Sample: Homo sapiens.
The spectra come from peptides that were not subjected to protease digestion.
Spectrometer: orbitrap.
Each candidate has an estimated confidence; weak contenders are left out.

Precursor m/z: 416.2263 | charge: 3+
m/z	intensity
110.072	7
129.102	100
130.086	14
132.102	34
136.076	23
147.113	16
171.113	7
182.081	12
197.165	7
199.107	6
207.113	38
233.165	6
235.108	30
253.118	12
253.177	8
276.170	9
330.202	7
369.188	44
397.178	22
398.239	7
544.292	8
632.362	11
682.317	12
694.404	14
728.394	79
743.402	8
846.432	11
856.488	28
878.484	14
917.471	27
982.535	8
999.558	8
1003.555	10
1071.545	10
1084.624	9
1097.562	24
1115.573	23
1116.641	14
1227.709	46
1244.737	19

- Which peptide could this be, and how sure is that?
  RPDPSHRAPTL (confident)

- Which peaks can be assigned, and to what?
  132.102 -> y(1) | 330.202 -> y(3) | 694.404 -> y(6) | 878.484 -> y(8) | 369.188 -> b(3) | 846.432 -> b(7) | 917.471 -> b(8) | 1115.573 -> b(10) | 1097.562 -> b(10)-H2O | 110.072 -> H immonium